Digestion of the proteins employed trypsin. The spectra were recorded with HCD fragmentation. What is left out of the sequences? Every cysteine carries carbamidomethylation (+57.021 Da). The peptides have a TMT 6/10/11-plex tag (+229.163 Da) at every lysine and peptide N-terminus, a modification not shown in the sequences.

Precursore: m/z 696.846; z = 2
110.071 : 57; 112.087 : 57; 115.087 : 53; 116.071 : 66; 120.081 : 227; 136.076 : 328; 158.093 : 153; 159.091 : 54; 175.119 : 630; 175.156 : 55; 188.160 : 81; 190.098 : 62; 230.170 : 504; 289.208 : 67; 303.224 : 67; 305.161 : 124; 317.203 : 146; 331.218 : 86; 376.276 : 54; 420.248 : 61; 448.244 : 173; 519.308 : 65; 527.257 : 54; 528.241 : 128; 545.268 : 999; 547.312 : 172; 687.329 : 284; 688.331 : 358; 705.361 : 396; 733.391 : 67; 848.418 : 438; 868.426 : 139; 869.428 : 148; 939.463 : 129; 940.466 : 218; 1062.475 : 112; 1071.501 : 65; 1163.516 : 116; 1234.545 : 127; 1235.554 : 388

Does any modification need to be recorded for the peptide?
No, none to report.

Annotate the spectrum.
175.12 (y1), 545.27 (y5), 317.20 (b1), 448.24 (b2), 547.31 (b3), 733.39 (b4), 848.42 (b5), 158.09 (y1-NH3), 527.26 (y5-H2O), 528.24 (y5-NH3), 289.21 (a1), 420.25 (a2), 688.33 (precursor-NH3^2), 112.09 (Imm-R-NH3), 159.09 (Imm-W), 230.17 (tag ion)

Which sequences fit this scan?
SMVWDPSGER
Confidence in the match: very high
Next best: none in contention

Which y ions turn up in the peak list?
y1 and y5.

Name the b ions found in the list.
b1, b2, b3, b4 and b5.

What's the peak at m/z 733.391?
You are looking at b4 at m/z 733.391, which corresponds to the first 4 residues (SMVW), charge 1+.